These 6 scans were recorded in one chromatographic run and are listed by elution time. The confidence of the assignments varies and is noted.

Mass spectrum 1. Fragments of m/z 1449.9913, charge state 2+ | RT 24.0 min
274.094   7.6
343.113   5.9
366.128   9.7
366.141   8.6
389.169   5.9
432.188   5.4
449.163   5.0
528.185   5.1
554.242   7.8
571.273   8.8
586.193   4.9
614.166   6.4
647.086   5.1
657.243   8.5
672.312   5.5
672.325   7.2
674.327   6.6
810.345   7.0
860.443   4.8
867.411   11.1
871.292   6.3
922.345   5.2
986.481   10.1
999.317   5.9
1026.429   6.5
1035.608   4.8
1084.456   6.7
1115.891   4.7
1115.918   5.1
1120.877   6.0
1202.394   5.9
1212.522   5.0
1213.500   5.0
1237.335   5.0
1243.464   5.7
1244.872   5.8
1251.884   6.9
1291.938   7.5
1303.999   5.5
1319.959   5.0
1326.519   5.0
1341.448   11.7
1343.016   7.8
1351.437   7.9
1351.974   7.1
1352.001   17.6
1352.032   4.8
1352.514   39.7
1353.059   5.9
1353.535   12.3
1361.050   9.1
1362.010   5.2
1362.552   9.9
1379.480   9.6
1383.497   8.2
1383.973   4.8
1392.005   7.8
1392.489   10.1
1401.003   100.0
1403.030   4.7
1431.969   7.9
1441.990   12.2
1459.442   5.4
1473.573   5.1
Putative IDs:
1) AFGESS[Phospho]TES[Phospho]DEEEEEGC[Carbamidomethyl]GHTHC[Carbamidomethyl]VR, very low
2) AFGES[Phospho]STES[Phospho]DEEEEEGC[Carbamidomethyl]GHTHC[Carbamidomethyl]VR, very low
3) AFGES[Phospho]S[Phospho]TESDEEEEEGC[Carbamidomethyl]GHTHC[Carbamidomethyl]VR, very low
4) AFGESS[Phospho]T[Phospho]ESDEEEEEGC[Carbamidomethyl]GHTHC[Carbamidomethyl]VR, very low
The peaks do not settle the modification site.
Fragment ions, taking the likeliest candidate:
274.094   7.6 "none"
343.113   5.9 "none"
366.128   9.7 "none"
366.141   8.6 "none"
389.169   5.9 "none"
432.188   5.4 "none"
449.163   5.0 "none"
528.185   5.1 "none"
554.242   7.8 "y4-NH3"
571.273   8.8 "y4"
586.193   4.9 "none"
614.166   6.4 "none"
647.086   5.1 "none"
657.243   8.5 "none"
672.312   5.5 "none"
672.325   7.2 "y5"
674.327   6.6 "none"
810.345   7.0 "none"
860.443   4.8 "none"
867.411   11.1 "none"
871.292   6.3 "b8-H2O"
922.345   5.2 "y15++"
986.481   10.1 "none"
999.317   5.9 "none"
1026.429   6.5 "y8"
1035.608   4.8 "none"
1084.456   6.7 "none"
1115.891   4.7 "b20-H3PO4++"
1115.918   5.1 "none"
1120.877   6.0 "y18++"
1202.394   5.9 "b11-H3PO4"
1212.522   5.0 "y10"
1213.500   5.0 "none"
1237.335   5.0 "none"
1243.464   5.7 "none"
1244.872   5.8 "none"
1251.884   6.9 "none"
1291.938   7.5 "y22-H3PO4++"
1303.999   5.5 "none"
1319.959   5.0 "none"
1326.519   5.0 "none"
1341.448   11.7 "none"
1343.016   7.8 "none"
1351.437   7.9 "none"
1351.974   7.1 "none"
1352.001   17.6 "none"
1352.032   4.8 "none"
1352.514   39.7 "none"
1353.059   5.9 "none"
1353.535   12.3 "none"
1361.050   9.1 "none"
1362.010   5.2 "none"
1362.552   9.9 "none"
1379.480   9.6 "none"
1383.497   8.2 "none"
1383.973   4.8 "none"
1392.005   7.8 "none"
1392.489   10.1 "none"
1401.003   100.0 "parent-H3PO4++"
1403.030   4.7 "none"
1431.969   7.9 "none"
1441.990   12.2 "none"
1459.442   5.4 "none"
1473.573   5.1 "none"

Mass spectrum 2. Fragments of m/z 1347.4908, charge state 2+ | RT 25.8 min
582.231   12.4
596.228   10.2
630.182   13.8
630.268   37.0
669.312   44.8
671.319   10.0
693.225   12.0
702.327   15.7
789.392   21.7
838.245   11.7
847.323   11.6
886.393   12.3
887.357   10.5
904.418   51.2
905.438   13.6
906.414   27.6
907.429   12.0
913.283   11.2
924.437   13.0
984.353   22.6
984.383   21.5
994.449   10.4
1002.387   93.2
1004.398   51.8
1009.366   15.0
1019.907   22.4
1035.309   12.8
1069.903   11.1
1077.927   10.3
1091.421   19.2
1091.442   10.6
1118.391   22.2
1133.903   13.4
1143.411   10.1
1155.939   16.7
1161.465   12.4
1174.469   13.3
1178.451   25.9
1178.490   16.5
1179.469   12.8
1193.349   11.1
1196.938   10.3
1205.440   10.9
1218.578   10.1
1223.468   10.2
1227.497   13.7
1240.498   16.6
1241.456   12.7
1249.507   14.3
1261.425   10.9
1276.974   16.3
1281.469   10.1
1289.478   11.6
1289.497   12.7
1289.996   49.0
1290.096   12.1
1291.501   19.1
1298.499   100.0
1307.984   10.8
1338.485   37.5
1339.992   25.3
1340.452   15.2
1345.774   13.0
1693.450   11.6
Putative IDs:
1) VSTGDTS[Phospho]PC[Carbamidomethyl]GTEEDSSPAS[Phospho]PMHER, very low
2) VS[Phospho]TGDTSPC[Carbamidomethyl]GTEEDSSPAS[Phospho]PMHER, very low
3) VST[Phospho]GDTSPC[Carbamidomethyl]GTEEDSSPAS[Phospho]PMHER, very low
4) VSTGDTSPC[Carbamidomethyl]GT[Phospho]EEDSSPAS[Phospho]PMHER, very low
The peaks do not settle the modification site.
Fragment ions, taking the likeliest candidate:
582.231   12.4 "none"
596.228   10.2 "none"
630.182   13.8 "none"
630.268   37.0 "b7-H3PO4"
669.312   44.8 "y5"
671.319   10.0 "none"
693.225   12.0 "none"
702.327   15.7 "none"
789.392   21.7 "none"
838.245   11.7 "none"
847.323   11.6 "none"
886.393   12.3 "none"
887.357   10.5 "b9-H3PO4"
904.418   51.2 "none"
905.438   13.6 "none"
906.414   27.6 "y8-H3PO4"
907.429   12.0 "none"
913.283   11.2 "none"
924.437   13.0 "none"
984.353   22.6 "none"
984.383   21.5 "none"
994.449   10.4 "none"
1002.387   93.2 "none"
1004.398   51.8 "y8"
1009.366   15.0 "none"
1019.907   22.4 "none"
1035.309   12.8 "none"
1069.903   11.1 "none"
1077.927   10.3 "none"
1091.421   19.2 "none"
1091.442   10.6 "y9"
1118.391   22.2 "none"
1133.903   13.4 "none"
1143.411   10.1 "b11"
1155.939   16.7 "none"
1161.465   12.4 "none"
1174.469   13.3 "b12-H3PO4"
1178.451   25.9 "y10"
1178.490   16.5 "none"
1179.469   12.8 "none"
1193.349   11.1 "none"
1196.938   10.3 "none"
1205.440   10.9 "y22-H3PO4++"
1218.578   10.1 "none"
1223.468   10.2 "none"
1227.497   13.7 "none"
1240.498   16.6 "none"
1241.456   12.7 "none"
1249.507   14.3 "none"
1261.425   10.9 "none"
1276.974   16.3 "none"
1281.469   10.1 "none"
1289.478   11.6 "none"
1289.497   12.7 "none"
1289.996   49.0 "none"
1290.096   12.1 "none"
1291.501   19.1 "none"
1298.499   100.0 "parent-H3PO4++"
1307.984   10.8 "none"
1338.485   37.5 "parent-H2O++"
1339.992   25.3 "none"
1340.452   15.2 "none"
1345.774   13.0 "none"
1693.450   11.6 "none"

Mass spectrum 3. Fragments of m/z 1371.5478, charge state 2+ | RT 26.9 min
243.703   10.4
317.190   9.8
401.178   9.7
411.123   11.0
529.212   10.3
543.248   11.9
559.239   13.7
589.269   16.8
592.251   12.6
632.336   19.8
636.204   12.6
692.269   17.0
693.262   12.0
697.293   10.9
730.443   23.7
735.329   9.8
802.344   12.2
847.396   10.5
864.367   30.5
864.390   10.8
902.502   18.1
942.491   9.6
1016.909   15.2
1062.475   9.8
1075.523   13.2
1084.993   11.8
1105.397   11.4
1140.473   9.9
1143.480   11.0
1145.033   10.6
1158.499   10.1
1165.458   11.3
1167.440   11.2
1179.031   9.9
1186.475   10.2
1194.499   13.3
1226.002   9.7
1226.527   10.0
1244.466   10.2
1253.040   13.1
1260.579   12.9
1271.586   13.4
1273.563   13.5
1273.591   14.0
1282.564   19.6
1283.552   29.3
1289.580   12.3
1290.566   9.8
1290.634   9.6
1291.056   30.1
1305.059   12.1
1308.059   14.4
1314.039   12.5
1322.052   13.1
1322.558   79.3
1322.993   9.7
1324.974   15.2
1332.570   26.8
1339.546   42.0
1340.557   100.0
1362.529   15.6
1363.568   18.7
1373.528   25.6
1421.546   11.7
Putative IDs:
1) GSM[Oxidation]PAYSGNNM[Oxidation]DKS[Phospho]DSELNSEVAAR, low
2) GSM[Oxidation]PAYS[Phospho]GNNM[Oxidation]DKSDSELNSEVAAR, very low
The peaks do not settle the modification site.
Fragment ions, taking the likeliest candidate:
243.703   10.4 "none"
317.190   9.8 "y3"
401.178   9.7 "none"
411.123   11.0 "int(DKS[Phospho])"
529.212   10.3 "none"
543.248   11.9 "none"
559.239   13.7 "none"
589.269   16.8 "none"
592.251   12.6 "none"
632.336   19.8 "y6"
636.204   12.6 "none"
692.269   17.0 "b7-H2O"
693.262   12.0 "b13++"
697.293   10.9 "none"
730.443   23.7 "none"
735.329   9.8 "none"
802.344   12.2 "none"
847.396   10.5 "none"
864.367   30.5 "none"
864.390   10.8 "none"
902.502   18.1 "none"
942.491   9.6 "none"
1016.909   15.2 "y18++"
1062.475   9.8 "none"
1075.523   13.2 "y10"
1084.993   11.8 "none"
1105.397   11.4 "none"
1140.473   9.9 "none"
1143.480   11.0 "none"
1145.033   10.6 "none"
1158.499   10.1 "none"
1165.458   11.3 "none"
1167.440   11.2 "none"
1179.031   9.9 "none"
1186.475   10.2 "none"
1194.499   13.3 "none"
1226.002   9.7 "y22++"
1226.527   10.0 "none"
1244.466   10.2 "none"
1253.040   13.1 "none"
1260.579   12.9 "none"
1271.586   13.4 "none"
1273.563   13.5 "none"
1273.591   14.0 "none"
1282.564   19.6 "none"
1283.552   29.3 "none"
1289.580   12.3 "none"
1290.566   9.8 "none"
1290.634   9.6 "none"
1291.056   30.1 "none"
1305.059   12.1 "none"
1308.059   14.4 "none"
1314.039   12.5 "none"
1322.052   13.1 "none"
1322.558   79.3 "parent-H3PO4++"
1322.993   9.7 "none"
1324.974   15.2 "none"
1332.570   26.8 "none"
1339.546   42.0 "y12-H2O"
1340.557   100.0 "none"
1362.529   15.6 "parent-H2O++"
1363.568   18.7 "none"
1373.528   25.6 "none"
1421.546   11.7 "none"

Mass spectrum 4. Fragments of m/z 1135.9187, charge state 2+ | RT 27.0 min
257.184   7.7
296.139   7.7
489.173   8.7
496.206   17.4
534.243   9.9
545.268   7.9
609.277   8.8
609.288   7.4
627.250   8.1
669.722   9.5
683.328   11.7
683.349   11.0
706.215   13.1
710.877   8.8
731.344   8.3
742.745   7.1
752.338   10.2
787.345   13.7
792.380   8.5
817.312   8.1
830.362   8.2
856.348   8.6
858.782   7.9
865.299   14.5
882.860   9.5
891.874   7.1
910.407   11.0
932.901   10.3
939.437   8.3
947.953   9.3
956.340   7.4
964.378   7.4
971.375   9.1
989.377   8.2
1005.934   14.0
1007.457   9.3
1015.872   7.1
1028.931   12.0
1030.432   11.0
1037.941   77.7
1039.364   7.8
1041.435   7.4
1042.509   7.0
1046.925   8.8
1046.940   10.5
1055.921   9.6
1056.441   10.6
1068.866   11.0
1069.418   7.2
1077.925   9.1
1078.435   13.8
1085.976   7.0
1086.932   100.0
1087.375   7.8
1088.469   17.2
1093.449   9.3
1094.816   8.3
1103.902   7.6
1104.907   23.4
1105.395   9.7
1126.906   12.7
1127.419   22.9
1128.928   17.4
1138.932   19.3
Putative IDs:
1) RVS[Phospho]S[Phospho]DEEHTVDSC[Carbamidomethyl]ISDM[Oxidation]K, medium
Fragment ions:
257.184   7.7 "none"
296.139   7.7 "none"
489.173   8.7 "none"
496.206   17.4 "y4"
534.243   9.9 "none"
545.268   7.9 "none"
609.277   8.8 "none"
609.288   7.4 "y5"
627.250   8.1 "none"
669.722   9.5 "none"
683.328   11.7 "none"
683.349   11.0 "none"
706.215   13.1 "none"
710.877   8.8 "none"
731.344   8.3 "none"
742.745   7.1 "b12-H2O++"
752.338   10.2 "none"
787.345   13.7 "none"
792.380   8.5 "none"
817.312   8.1 "none"
830.362   8.2 "none"
856.348   8.6 "y7"
858.782   7.9 "none"
865.299   14.5 "b7-H3PO4"
882.860   9.5 "b15-H3PO4++"
891.874   7.1 "none"
910.407   11.0 "none"
932.901   10.3 "none"
939.437   8.3 "none"
947.953   9.3 "none"
956.340   7.4 "none"
964.378   7.4 "none"
971.375   9.1 "y8"
989.377   8.2 "none"
1005.934   14.0 "none"
1007.457   9.3 "none"
1015.872   7.1 "none"
1028.931   12.0 "none"
1030.432   11.0 "none"
1037.941   77.7 "none"
1039.364   7.8 "none"
1041.435   7.4 "none"
1042.509   7.0 "none"
1046.925   8.8 "none"
1046.940   10.5 "none"
1055.921   9.6 "none"
1056.441   10.6 "none"
1068.866   11.0 "none"
1069.418   7.2 "none"
1077.925   9.1 "none"
1078.435   13.8 "none"
1085.976   7.0 "none"
1086.932   100.0 "parent-H3PO4++"
1087.375   7.8 "none"
1088.469   17.2 "none"
1093.449   9.3 "none"
1094.816   8.3 "none"
1103.902   7.6 "none"
1104.907   23.4 "none"
1105.395   9.7 "none"
1126.906   12.7 "parent-H2O++"
1127.419   22.9 "parent-NH3++"
1128.928   17.4 "none"
1138.932   19.3 "none"

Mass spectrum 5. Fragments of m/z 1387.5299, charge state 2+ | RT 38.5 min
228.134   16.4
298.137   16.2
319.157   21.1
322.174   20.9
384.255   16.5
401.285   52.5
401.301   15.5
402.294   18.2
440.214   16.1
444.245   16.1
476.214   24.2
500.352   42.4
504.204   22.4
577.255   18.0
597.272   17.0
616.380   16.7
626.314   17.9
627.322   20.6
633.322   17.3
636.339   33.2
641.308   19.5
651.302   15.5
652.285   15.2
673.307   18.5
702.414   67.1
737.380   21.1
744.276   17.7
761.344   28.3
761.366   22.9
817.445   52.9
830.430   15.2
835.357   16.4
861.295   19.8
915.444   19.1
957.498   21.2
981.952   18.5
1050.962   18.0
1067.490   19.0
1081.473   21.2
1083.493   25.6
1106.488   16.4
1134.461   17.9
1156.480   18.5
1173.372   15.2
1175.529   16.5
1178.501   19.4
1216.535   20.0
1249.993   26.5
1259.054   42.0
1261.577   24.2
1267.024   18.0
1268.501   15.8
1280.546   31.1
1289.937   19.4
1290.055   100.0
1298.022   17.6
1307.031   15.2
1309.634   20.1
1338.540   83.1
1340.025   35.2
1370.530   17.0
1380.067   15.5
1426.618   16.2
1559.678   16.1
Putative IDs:
1) M[Oxidation]ENLKEEEDDDS[Phospho]STAS[Phospho]DSDVLIR, low
2) M[Oxidation]ENLKEEEDDDSST[Phospho]AS[Phospho]DSDVLIR, very low
3) M[Oxidation]ENLKEEEDDDSS[Phospho]TAS[Phospho]DSDVLIR, very low
The peaks do not settle the modification site.
Fragment ions, taking the likeliest candidate:
228.134   16.4 "none"
298.137   16.2 "none"
319.157   21.1 "none"
322.174   20.9 "none"
384.255   16.5 "y3-NH3"
401.285   52.5 "y3"
401.301   15.5 "none"
402.294   18.2 "none"
440.214   16.1 "b4-CH4SO"
444.245   16.1 "none"
476.214   24.2 "a4"
500.352   42.4 "y4"
504.204   22.4 "b4"
577.255   18.0 "none"
597.272   17.0 "none"
616.380   16.7 "none"
626.314   17.9 "none"
627.322   20.6 "none"
633.322   17.3 "none"
636.339   33.2 "none"
641.308   19.5 "none"
651.302   15.5 "none"
652.285   15.2 "none"
673.307   18.5 "none"
702.414   67.1 "y6"
737.380   21.1 "none"
744.276   17.7 "none"
761.344   28.3 "b6"
761.366   22.9 "none"
817.445   52.9 "y7"
830.430   15.2 "none"
835.357   16.4 "none"
861.295   19.8 "none"
915.444   19.1 "none"
957.498   21.2 "y9-H3PO4"
981.952   18.5 "none"
1050.962   18.0 "none"
1067.490   19.0 "none"
1081.473   21.2 "none"
1083.493   25.6 "none"
1106.488   16.4 "none"
1134.461   17.9 "b9"
1156.480   18.5 "none"
1173.372   15.2 "none"
1175.529   16.5 "none"
1178.501   19.4 "none"
1216.535   20.0 "none"
1249.993   26.5 "none"
1259.054   42.0 "none"
1261.577   24.2 "none"
1267.024   18.0 "none"
1268.501   15.8 "none"
1280.546   31.1 "none"
1289.937   19.4 "none"
1290.055   100.0 "none"
1298.022   17.6 "none"
1307.031   15.2 "none"
1309.634   20.1 "none"
1338.540   83.1 "parent-H3PO4++"
1340.025   35.2 "none"
1370.530   17.0 "none"
1380.067   15.5 "none"
1426.618   16.2 "none"
1559.678   16.1 "none"

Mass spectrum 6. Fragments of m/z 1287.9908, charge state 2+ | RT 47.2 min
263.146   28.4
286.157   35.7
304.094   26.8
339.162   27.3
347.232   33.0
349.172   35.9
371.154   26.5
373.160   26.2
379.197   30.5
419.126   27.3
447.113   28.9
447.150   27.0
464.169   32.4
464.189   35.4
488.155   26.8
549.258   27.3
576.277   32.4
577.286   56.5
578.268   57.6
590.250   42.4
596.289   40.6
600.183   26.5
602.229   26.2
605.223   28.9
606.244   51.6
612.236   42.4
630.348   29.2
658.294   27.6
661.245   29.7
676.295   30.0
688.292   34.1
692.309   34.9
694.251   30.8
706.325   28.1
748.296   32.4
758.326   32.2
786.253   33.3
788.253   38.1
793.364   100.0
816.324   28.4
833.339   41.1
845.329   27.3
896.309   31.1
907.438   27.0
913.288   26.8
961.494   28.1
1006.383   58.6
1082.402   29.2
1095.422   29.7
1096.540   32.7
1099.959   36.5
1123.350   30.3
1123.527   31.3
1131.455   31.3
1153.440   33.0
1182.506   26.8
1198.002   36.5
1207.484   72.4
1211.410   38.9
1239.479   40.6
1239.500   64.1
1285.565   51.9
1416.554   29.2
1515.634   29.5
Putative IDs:
1) VDSM[Oxidation]SS[Phospho]VEEDDYDTLTDIDSDK, very low
2) VDSM[Oxidation]S[Phospho]SVEEDDYDTLTDIDSDK, very low
3) VDS[Phospho]M[Oxidation]SSVEEDDYDTLTDIDSDK, very low
The peaks do not settle the modification site.
Fragment ions, taking the likeliest candidate:
263.146   28.4 "none"
286.157   35.7 "none"
304.094   26.8 "none"
339.162   27.3 "none"
347.232   33.0 "none"
349.172   35.9 "y3"
371.154   26.5 "none"
373.160   26.2 "none"
379.197   30.5 "none"
419.126   27.3 "none"
447.113   28.9 "none"
447.150   27.0 "none"
464.169   32.4 "none"
464.189   35.4 "none"
488.155   26.8 "none"
549.258   27.3 "none"
576.277   32.4 "none"
577.286   56.5 "y5"
578.268   57.6 "none"
590.250   42.4 "none"
596.289   40.6 "none"
600.183   26.5 "none"
602.229   26.2 "none"
605.223   28.9 "b6-H3PO4"
606.244   51.6 "none"
612.236   42.4 "none"
630.348   29.2 "none"
658.294   27.6 "none"
661.245   29.7 "none"
676.295   30.0 "none"
688.292   34.1 "none"
692.309   34.9 "y6"
694.251   30.8 "none"
706.325   28.1 "none"
748.296   32.4 "none"
758.326   32.2 "y13++"
786.253   33.3 "none"
788.253   38.1 "none"
793.364   100.0 "y7"
816.324   28.4 "none"
833.339   41.1 "b8-H3PO4"
845.329   27.3 "none"
896.309   31.1 "none"
907.438   27.0 "none"
913.288   26.8 "b8-H2O"
961.494   28.1 "none"
1006.383   58.6 "none"
1082.402   29.2 "none"
1095.422   29.7 "none"
1096.540   32.7 "none"
1099.959   36.5 "none"
1123.350   30.3 "none"
1123.527   31.3 "none"
1131.455   31.3 "none"
1153.440   33.0 "none"
1182.506   26.8 "none"
1198.002   36.5 "none"
1207.484   72.4 "none"
1211.410   38.9 "none"
1239.479   40.6 "none"
1239.500   64.1 "none"
1285.565   51.9 "y11"
1416.554   29.2 "none"
1515.634   29.5 "y13"

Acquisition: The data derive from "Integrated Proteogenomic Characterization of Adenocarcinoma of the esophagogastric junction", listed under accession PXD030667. The sample was obtained from Homo sapiens. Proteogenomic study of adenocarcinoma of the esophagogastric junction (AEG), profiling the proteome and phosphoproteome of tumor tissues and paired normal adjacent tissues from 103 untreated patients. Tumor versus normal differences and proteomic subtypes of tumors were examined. The proteins had been digested by trypsin. Note that the instrument was autoflex.